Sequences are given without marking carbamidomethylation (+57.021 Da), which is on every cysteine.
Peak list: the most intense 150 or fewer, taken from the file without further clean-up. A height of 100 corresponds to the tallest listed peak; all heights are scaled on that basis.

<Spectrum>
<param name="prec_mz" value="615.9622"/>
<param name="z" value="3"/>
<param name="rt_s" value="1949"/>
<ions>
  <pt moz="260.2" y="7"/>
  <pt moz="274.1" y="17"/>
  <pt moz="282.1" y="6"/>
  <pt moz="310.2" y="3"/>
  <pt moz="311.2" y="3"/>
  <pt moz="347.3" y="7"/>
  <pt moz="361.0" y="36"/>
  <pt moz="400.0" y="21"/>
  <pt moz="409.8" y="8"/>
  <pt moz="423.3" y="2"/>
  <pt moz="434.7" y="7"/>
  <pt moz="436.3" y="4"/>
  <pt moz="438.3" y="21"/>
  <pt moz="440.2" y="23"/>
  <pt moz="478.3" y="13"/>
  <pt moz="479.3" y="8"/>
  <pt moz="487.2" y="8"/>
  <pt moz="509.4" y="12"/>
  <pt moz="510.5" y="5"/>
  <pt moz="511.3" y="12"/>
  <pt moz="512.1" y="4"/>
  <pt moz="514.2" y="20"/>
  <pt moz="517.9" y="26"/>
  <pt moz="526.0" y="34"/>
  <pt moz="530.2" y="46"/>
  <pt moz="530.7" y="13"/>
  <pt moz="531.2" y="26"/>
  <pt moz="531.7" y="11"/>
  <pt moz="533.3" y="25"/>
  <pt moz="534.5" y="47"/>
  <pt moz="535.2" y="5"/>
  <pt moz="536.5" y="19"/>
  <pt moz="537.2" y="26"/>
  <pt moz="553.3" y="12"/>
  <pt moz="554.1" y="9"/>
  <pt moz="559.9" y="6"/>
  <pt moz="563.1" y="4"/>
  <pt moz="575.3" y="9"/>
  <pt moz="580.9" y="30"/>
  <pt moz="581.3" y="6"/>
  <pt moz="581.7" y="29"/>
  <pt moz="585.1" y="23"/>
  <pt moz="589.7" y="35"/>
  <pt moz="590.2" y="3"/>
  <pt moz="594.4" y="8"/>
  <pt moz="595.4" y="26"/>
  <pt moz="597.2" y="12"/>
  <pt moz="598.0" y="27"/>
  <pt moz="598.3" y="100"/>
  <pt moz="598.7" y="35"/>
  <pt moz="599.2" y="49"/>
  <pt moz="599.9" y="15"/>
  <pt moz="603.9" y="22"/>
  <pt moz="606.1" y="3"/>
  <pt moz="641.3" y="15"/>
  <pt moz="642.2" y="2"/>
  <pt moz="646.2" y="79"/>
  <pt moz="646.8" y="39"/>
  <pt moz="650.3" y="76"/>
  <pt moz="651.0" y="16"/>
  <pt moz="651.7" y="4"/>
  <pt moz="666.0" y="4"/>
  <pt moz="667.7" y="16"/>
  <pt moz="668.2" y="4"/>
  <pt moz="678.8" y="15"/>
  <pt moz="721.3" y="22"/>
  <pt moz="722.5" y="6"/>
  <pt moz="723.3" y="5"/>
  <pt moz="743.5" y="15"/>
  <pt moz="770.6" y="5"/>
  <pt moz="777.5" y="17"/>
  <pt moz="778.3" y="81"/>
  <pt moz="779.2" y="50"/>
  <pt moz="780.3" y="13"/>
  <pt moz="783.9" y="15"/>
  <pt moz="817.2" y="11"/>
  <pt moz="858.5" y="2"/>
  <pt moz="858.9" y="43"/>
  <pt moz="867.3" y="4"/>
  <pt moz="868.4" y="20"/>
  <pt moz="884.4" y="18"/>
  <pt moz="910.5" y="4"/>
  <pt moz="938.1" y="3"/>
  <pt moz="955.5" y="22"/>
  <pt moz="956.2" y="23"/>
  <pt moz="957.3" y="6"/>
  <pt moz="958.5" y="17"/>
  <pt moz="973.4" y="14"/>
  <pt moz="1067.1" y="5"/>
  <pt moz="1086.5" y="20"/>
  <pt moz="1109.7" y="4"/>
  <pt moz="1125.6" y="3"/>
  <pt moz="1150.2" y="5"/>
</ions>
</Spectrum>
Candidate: EYYVMTPALGAPDQYK
P(correct): 99%
Competing matches: none
Molecular formula: C85H124N18O26S; Calculated monoisotopic mass: 1844.8655 Da; Precursor error: -0.4 ppm; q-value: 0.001; Source protein: PRIT domain-containing protein (A0AAU7BBB6); Neutral mass: 1844.865 Da; Order not shown by the fragments: Y3-V4, Y15-K16
Assigned peaks: 310.2 -> y2 | 438.3 -> y3 | 478.3 -> b8^2 | 526.0 -> b9-H2O^2 | 530.2 -> y10^2 | 534.5 -> b9^2 | 537.2 -> b4-H2O | 553.3 -> y4 | 580.9 -> y11^2 | 589.7 -> b11-H2O^2 | 598.7 -> b11^2 | 646.2 -> y12^2 | 650.3 -> y5 | 721.3 -> y6 | 722.5 -> y6 M+1 | 777.5 -> y14^2 | 778.3 -> y7 | 779.2 -> y7 M+1 | 858.9 -> y15^2 | 884.4 -> b7 | 955.5 -> b8 | 1125.6 -> b10

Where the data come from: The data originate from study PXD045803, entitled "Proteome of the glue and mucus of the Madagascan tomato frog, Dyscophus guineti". The biological material was derived from Dyscophus guineti. The study asks which proteins give the defensive skin glue of the tomato frog Dyscophus guineti its adhesive properties. Glue (dorsal skin adhesive secretion) and mucus (limb skin secretion) from three adult frogs were compared by label-free shotgun proteomics, searched against a dorsal skin transcriptome. The sample: time: adult. Protein cleavage by trypsin. Instrument of acquisition: Q Exactive. Low-resolution MS/MS; allow 0.5 m/z on fragment masses.